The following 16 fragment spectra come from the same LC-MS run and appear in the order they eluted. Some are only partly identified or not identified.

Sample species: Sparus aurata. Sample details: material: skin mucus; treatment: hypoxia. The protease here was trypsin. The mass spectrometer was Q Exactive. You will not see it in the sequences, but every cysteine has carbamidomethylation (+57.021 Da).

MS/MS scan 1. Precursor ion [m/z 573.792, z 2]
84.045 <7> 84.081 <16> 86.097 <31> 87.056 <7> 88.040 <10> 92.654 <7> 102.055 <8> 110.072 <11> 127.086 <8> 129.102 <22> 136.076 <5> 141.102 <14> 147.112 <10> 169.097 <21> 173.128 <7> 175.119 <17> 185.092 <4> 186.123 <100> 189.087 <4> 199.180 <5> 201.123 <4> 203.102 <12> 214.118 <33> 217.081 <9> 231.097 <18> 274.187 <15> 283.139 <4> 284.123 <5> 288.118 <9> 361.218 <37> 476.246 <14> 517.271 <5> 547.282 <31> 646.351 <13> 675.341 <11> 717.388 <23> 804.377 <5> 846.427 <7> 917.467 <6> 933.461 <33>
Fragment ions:
175.119 y1
274.187 y2
361.218 y3
476.246 y4
547.282 y5
646.351 y6
717.388 y7
846.427 y8
933.461 y9
214.118 b2
283.139 b3-H2O
284.123 b3-NH3
87.056 a1
186.123 a2
189.087 int SE-CO
217.081 int SE
288.118 int SEA
84.045 imm(E-H2O)
102.055 imm(E)
Proposed sequence: NVSEAVAN(deam)SVR
Certainty: 0.99
Also possible: nothing close
Backbone bonds with an ion: 9 of 10
From protein: Triosephosphate isomerase (TPI1, A0A671Y7U2)
Protein's organism: Sparus aurata
Residues the ladder does not order: N1-V2

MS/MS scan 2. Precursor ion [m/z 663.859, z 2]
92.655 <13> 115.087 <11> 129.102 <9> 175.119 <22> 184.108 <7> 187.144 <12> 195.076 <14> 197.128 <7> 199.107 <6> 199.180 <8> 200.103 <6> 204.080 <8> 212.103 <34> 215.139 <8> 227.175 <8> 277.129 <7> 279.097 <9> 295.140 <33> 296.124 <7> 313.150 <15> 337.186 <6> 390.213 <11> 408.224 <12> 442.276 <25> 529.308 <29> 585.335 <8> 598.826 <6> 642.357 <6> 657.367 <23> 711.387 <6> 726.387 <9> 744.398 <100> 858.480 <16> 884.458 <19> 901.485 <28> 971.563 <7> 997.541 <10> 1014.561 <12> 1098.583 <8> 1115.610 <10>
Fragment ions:
175.119 y1
442.276 y4
529.308 y5
657.367 y6
744.398 y7
901.485 y8
1014.561 y9
1115.610 y10
212.103 b2
313.150 b3
726.387 y7-H2O
884.458 y8-NH3
997.541 y9-NH3
1098.583 y10-NH3
195.076 b2-NH3
295.140 b3-H2O
296.124 b3-NH3
408.224 b4-H2O
184.108 a2
187.144 int TL-CO
197.128 int TL-H2O
199.107 int PT
215.139 int TL
Proposed sequence: NPTLR(cit)SQSPAVR
Certainty: 0.90
Also possible: nothing close
Backbone bonds with an ion: 8 of 11
From protein: Adenylyl cyclase-associated protein (CAP1, A0A671U7N5)
Protein's organism: Sparus aurata
Residues the ladder does not order: N1-P2, P9-V11

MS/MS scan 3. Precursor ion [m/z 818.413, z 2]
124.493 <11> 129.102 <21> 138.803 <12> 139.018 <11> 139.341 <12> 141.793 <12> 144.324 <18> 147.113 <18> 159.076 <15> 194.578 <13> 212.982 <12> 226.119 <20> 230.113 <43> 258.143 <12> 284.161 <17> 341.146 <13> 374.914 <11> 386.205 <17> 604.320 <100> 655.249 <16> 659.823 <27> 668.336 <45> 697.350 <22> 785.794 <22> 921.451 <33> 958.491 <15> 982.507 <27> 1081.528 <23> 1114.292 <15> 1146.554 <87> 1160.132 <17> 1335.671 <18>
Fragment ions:
147.113 y1
697.350 y7
1335.671 y13
668.336 y13++
159.076 b2
230.113 b3
129.102 y1-H2O
659.823 y13-NH3++
921.451 b10-H2O
Proposed sequence: SAAAPRN(deam)GNVSSASAFK
Certainty: 0.80
Also possible: SAAAPRNGNVSSASAFK at M+1, probability 0.05
A deamidated peptide is hard to tell from a heavier isotope of the unmodified one.
From protein: PDZ and LIM domain 5b (PDLIM5, A0A671XU18)
Protein's organism: Sparus aurata

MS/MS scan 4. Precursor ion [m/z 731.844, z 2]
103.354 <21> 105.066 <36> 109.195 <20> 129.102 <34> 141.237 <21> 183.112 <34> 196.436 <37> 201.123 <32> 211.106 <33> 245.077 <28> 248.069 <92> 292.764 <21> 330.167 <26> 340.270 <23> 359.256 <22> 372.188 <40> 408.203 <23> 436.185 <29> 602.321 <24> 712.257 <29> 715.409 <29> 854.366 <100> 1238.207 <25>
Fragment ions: no assignments
Proposed sequence: unknown

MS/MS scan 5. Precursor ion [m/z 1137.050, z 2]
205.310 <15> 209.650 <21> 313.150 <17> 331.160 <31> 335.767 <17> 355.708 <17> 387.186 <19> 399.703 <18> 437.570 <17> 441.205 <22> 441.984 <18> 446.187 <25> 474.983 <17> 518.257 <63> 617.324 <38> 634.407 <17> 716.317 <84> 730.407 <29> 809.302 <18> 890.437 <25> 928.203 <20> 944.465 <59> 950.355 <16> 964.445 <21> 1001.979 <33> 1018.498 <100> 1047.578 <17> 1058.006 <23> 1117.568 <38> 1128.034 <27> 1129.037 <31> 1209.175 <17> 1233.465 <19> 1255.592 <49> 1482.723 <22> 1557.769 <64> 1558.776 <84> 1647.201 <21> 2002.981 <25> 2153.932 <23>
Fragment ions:
518.257 y4
617.324 y5
730.407 y6
890.437 y7
1018.498 y9
1117.568 y10
1557.769 y14
944.465 y17++
1001.979 y18++
716.317 b7
1255.592 b12
387.186 y3-NH3
1128.034 p-H2O++
313.150 int PNT
331.160 int N(deam)SK
446.187 int N(deam)SKD
1558.776 y14 iso1
Proposed sequence: AAQN(deam)SKDPNTQVGACIVNQEK
Certainty: 0.90
Also possible: nothing close
Backbone bonds with an ion: 9 of 20
From protein: Deoxycytidylate deaminase (LOC115581070, A0A671W2G8)
Protein's organism: Sparus aurata
Residues the ladder does not order: A1-Q3, S5-D7, P8-Q11, G13-A14, N18-K21

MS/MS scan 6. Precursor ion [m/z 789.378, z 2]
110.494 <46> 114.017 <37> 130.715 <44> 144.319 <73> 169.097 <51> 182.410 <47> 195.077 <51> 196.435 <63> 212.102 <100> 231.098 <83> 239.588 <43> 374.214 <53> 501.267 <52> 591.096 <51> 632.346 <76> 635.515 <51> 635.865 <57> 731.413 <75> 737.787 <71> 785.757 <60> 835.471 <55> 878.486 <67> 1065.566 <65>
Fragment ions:
374.214 y3
632.346 y5
731.413 y6
878.486 y7
231.098 a2
Proposed sequence: EEPNTEFVTR(cit)AQR
Certainty: 0.40
Also possible: nothing close

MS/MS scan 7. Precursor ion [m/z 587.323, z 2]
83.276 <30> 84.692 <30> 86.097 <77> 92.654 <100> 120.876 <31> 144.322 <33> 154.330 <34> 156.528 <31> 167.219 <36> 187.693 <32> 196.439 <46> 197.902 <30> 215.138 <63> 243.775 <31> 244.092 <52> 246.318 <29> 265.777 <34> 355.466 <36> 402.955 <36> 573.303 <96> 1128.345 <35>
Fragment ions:
215.138 b2
573.303 b5
86.097 imm(L/I)
Proposed sequence: TLNIMCLIPV
Certainty: 0.35
Also possible: nothing close

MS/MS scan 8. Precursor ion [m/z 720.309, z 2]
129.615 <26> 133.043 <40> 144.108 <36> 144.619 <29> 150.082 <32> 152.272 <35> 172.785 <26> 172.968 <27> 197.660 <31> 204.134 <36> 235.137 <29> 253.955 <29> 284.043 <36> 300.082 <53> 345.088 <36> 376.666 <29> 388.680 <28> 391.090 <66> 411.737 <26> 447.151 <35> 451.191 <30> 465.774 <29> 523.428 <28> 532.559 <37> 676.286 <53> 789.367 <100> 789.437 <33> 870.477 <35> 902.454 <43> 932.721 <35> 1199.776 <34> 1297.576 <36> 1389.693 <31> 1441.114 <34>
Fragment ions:
204.134 y2
676.286 y7
789.367 y8
902.454 y9
391.090 b3
133.043 imm(C(cam))
Proposed sequence: DDCFILDNGAN(deam)GK
Certainty: 0.70
Also possible: DDCFILDN(deam)GANGK, probability 0.20
Same sequence; the site is what is uncertain.
From protein: Macrophage-capping protein (CAPG, A0A671VU84)
Protein's organism: Sparus aurata

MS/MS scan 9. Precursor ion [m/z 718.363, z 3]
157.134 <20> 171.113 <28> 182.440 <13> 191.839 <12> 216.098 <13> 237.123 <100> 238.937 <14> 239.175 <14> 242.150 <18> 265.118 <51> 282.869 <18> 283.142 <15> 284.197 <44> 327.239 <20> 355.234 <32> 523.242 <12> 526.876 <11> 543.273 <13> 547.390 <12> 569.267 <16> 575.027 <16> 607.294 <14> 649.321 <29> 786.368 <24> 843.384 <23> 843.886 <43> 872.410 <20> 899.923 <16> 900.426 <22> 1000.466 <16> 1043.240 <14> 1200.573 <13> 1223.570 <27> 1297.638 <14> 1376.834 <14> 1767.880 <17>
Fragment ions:
607.294 y5
872.410 y7
1000.466 y8
1297.638 y11
649.321 y11++
843.384 y15++
899.923 y16++
171.113 b2
284.197 b3
355.234 b4
327.239 a4
242.150 int GLA
843.886 y15++ iso1
900.426 y16++ iso1
Proposed sequence: LGLAIN(deam)GESPSIQHQFNGNR
Certainty: 0.40
Also possible: nothing close

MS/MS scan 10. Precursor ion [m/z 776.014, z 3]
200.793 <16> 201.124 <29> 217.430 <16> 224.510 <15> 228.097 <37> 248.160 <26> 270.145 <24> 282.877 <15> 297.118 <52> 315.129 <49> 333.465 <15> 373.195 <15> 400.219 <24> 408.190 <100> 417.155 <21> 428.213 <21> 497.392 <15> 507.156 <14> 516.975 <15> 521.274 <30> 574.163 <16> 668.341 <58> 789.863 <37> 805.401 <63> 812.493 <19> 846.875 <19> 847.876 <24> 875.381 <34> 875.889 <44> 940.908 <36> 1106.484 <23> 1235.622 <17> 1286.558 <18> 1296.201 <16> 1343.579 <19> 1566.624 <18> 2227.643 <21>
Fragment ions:
248.160 y2
408.190 y3
521.274 y4
668.341 y5
805.401 y6
846.875 y14++
875.381 y15++
940.908 y16++
228.097 b3-H2O
315.129 b4-H2O
428.213 b5-H2O
201.124 int SI
417.155 int CQQ
875.889 y15++ iso1
Proposed sequence: SASSIMGN(deam)GGECQQIHFICTK
Certainty: 0.40
Also possible: SASSIMGNGGECQQ(deam)IHFICTK, probability 0.15; SASSIMGNGGECQ(deam)QIHFICTK, probability 0.15; SASSLMGNGGECQ(deam)QIHFICTK, probability 0.15

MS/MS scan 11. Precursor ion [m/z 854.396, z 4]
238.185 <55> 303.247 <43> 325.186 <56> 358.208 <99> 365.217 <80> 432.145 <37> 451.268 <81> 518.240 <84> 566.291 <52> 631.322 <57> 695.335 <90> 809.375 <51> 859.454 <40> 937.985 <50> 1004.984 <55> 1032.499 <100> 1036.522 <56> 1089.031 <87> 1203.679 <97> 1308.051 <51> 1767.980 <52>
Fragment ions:
358.208 y3
518.240 y4
631.322 y5
1036.522 y8
1004.984 y17++
1089.031 y19++
451.268 b4
566.291 b5
695.335 b6
809.375 b7
Proposed sequence: HTIVDENSNGNGPAWASGVNKDDYQ(deam)LICPNK
Certainty: 0.50
Also possible: HTIVDENSNGNGPAWASGVN(deam)KDDYQLICPNK, probability 0.20; HTIVDENSN(deam)GNGPAWASGVNKDDYQLICPNK, probability 0.10; HTIVDENSNGN(deam)GPAWASGVNKDDYQLICPNK, probability 0.05
Same sequence; the site is what is uncertain.

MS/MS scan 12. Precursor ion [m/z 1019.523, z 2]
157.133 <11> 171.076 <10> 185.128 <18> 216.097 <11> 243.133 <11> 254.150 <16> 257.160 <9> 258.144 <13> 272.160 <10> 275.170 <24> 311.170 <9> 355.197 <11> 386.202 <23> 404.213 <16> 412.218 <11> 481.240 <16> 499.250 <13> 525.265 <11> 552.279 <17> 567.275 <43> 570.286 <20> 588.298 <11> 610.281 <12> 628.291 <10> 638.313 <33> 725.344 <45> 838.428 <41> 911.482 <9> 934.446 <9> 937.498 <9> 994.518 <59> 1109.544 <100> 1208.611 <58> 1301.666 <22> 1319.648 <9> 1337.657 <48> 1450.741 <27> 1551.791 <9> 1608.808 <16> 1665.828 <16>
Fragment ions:
275.170 y2
404.213 y3
567.275 y4
638.313 y5
725.344 y6
838.428 y7
937.498 y8
994.518 y9
1109.544 y10
1208.611 y11
1337.657 y12
1450.741 y13
1551.791 y14
1608.808 y15
1665.828 y16
185.128 b2
272.160 b3
588.298 b7
257.160 y2-H2O
258.144 y2-NH3
386.202 y3-H2O
1319.648 y12-H2O
254.150 b3-H2O
355.197 b4-H2O
412.218 b5-H2O
570.286 b7-H2O
911.482 b10-H2O
157.133 a2
216.097 int TGG
243.133 int LE
Proposed sequence: LASTGGTLEVN(deam)GVLSAYEQK
Certainty: 0.99
Also possible: nothing close
Backbone bonds with an ion: 17 of 19
From protein: Saxitoxin and tetrodotoxin-binding protein 1-like (LOC115577674, A0A671UWA6)
Protein's organism: Sparus aurata
Residues the ladder does not order: L1-A2, Q19-K20

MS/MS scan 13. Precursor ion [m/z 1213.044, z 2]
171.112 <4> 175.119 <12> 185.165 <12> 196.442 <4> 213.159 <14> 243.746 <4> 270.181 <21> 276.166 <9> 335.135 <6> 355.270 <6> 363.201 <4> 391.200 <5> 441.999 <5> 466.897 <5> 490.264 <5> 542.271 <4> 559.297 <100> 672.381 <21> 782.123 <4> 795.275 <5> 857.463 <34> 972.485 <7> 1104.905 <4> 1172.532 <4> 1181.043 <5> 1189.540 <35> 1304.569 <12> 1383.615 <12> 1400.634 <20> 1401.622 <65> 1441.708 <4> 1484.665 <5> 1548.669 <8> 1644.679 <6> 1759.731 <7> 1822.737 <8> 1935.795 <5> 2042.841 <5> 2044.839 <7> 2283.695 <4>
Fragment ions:
175.119 y1
276.166 y2
559.297 y4
672.381 y5
857.463 y7
972.485 y8
1189.540 y10
1304.569 y11
1401.622 y12
1548.669 y13
1822.737 y15
213.159 b2
270.181 b3
542.271 y4-NH3
1383.615 y12-H2O
1484.665 y13-CH4SO
1644.679 y14-CH4SO
1172.532 b11-CH4SO
185.165 a2
1181.043 p-CH4SO++
171.112 int GI
335.135 int GYN
391.200 int GIGY
Proposed sequence: IVGIGYNCM(ox)PN(deam)GCDGQLPWTR
Certainty: 0.99
Also possible: nothing close
Backbone bonds with an ion: 13 of 20
Residues the ladder does not order: I1-V2, I4-Y6, N7-C8, G12-C13, G15-Q16, P18-W19

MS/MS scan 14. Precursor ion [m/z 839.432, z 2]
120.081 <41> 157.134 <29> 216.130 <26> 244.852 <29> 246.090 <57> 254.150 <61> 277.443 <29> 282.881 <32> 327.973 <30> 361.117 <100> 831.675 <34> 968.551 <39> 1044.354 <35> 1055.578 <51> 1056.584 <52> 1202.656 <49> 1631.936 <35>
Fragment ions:
968.551 y9
1055.578 y10
1202.656 y11
246.090 b2
361.117 b3
120.081 imm(F)
1056.584 y10 iso1
Proposed sequence: NMDIFSEPVAVANLR at M+2
Certainty: 0.90
Also possible: nothing close
Backbone bonds with an ion: 5 of 14
Residues the ladder does not order: N1-M2, E7-R15

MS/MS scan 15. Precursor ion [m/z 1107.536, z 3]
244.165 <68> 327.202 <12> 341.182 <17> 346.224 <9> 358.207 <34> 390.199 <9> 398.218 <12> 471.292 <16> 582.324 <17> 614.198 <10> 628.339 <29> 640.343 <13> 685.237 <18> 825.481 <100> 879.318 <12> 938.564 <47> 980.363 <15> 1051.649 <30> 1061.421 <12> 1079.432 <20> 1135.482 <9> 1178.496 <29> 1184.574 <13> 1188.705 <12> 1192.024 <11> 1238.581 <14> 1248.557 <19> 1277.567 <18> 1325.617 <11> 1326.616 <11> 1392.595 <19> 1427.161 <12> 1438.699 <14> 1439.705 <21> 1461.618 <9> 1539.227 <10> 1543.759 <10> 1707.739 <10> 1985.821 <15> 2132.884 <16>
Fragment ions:
244.165 y2
358.207 y3
471.292 y4
825.481 y8
938.564 y9
1051.649 y10
1188.705 y11
614.198 b6
685.237 b7
879.318 b9
980.363 b10
1079.432 b11
1178.496 b12
1277.567 b13
1392.595 b14
1707.739 b17
1985.821 b19
2132.884 b20
1135.482 b21++
1192.024 b22++
1248.557 b23++
1539.227 b29++
341.182 y3-NH3
1061.421 b11-H2O
1461.618 b15-H2O
398.218 int FHL
582.324 int PSGIIN
Proposed sequence: CQGGN(-nh3)NAGHTVVVDSVEYDFHLLPSGIINPK
Certainty: 0.25
Also possible: CQGGNN(-nh3)AGHTVVVDSVEYDFHLLPSGIINPK, probability 0.25; CQ(-nh3)GGNNAGHTVVVDSVEYDFHLLPSGIINPK, probability 0.15
Same sequence; the site is what is uncertain.

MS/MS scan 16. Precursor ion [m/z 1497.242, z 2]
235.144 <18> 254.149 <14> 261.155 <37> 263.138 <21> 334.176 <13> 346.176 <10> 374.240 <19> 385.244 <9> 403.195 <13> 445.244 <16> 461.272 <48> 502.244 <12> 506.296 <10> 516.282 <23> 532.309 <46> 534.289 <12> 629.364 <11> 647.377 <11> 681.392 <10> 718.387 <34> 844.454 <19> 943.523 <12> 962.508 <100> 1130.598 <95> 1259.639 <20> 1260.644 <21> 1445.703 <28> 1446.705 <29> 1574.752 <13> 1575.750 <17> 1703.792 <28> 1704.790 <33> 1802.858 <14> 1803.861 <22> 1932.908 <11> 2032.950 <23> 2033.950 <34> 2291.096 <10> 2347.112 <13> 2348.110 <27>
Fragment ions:
261.155 y3
374.240 y4
461.272 y5
532.309 y6
718.387 y7
962.508 y9
1130.598 y11
1259.639 y12
1445.703 y14
1574.752 y15
1703.792 y16
1802.858 y17
2032.950 y19
2347.112 y23
263.138 b2
334.176 b3
534.289 b5
647.377 b6
403.195 b4-H2O
516.282 b5-H2O
629.364 b6-H2O
844.454 b9-H2O
943.523 b10-H2O
235.144 a2
506.296 a5
385.244 int ASLL
502.244 int APFW
1260.644 y12 iso1
1446.705 y14 iso1
1575.750 y15 iso1
1704.790 y16 iso1
1803.861 y17 iso1
2033.950 y19 iso1
2348.110 y23 iso1
Proposed sequence: YVASLLGGTVTEVEEGEEPAPFWASLGGK
Certainty: 0.75
Also possible: nothing close